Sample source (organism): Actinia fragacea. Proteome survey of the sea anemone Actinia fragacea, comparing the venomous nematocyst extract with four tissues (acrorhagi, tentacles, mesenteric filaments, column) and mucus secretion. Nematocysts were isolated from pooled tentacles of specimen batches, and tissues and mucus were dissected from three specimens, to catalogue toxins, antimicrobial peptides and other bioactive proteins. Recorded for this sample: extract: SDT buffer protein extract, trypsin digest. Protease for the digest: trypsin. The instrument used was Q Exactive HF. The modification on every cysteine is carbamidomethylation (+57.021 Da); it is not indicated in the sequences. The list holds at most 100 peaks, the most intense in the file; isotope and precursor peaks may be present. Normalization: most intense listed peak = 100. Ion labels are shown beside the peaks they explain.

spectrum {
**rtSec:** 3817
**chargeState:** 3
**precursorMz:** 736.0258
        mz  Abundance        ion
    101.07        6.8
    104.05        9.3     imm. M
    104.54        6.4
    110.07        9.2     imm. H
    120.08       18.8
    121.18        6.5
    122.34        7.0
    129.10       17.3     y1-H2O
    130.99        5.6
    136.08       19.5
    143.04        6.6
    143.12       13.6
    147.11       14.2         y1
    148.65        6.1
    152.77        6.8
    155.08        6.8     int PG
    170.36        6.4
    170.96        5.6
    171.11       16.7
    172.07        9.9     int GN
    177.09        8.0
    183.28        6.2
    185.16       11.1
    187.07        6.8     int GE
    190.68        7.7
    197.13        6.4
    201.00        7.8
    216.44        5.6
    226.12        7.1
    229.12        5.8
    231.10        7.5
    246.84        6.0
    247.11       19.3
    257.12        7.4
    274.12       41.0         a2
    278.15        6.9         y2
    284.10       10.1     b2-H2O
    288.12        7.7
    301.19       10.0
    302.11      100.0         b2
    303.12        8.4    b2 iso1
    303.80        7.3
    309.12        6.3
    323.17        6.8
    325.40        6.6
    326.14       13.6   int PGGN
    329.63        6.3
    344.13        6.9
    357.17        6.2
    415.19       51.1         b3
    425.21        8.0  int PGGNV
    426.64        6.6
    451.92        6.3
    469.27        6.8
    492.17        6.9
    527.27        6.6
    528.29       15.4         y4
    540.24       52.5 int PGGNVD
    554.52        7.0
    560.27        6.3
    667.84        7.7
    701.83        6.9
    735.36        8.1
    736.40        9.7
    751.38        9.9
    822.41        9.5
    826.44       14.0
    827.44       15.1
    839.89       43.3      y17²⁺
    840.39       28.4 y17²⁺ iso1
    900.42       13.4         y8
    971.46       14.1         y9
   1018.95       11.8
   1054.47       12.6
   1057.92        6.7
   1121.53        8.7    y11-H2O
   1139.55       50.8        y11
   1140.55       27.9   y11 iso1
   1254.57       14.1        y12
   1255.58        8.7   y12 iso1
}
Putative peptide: DWILPGGNVDPAAGEADHLMK (99%)
Modified residues: none | Elemental formula: C97H148N26O31S | Calculated monoisotopic mass: 2205.0525 Da | Error: +1.4 ppm | Share of listed intensity explained: 56% | Bonds covered: 10 of 20 | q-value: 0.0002 | Measured neutral mass: 2205.056 Da | Stretches of unproven order: D1-W2, P5-V9, P11-A12, G14-D17, H18-L19